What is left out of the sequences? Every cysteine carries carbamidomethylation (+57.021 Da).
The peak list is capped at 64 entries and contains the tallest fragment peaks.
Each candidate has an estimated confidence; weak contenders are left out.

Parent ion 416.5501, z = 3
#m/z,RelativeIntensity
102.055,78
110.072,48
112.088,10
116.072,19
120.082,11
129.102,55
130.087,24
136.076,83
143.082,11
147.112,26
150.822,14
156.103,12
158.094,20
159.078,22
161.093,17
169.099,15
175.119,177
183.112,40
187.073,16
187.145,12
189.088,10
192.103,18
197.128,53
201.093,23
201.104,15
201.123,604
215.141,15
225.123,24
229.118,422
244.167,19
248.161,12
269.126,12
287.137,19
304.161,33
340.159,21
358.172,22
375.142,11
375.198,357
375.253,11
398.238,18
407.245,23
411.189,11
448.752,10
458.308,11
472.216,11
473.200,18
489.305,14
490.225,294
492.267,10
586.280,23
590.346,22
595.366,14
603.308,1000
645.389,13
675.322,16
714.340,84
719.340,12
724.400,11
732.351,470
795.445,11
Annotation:
y1 175.119
y4 458.308
y5 595.366
y7 795.445
y8²⁺ 448.752
y9²⁺ 492.267
y1-NH3 158.094
E immonium 102.055
H immonium 110.072
R-NH3 immonium 112.088
Y immonium 136.076
ID: YTSTAEHVAIR
Confidence: 90%
Calculated monoisotopic mass: 1246.6306 Da | Error: -1.7 ppm | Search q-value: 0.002

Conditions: Proteins were cut into peptides with trypsin. Fragmentation used: HCD.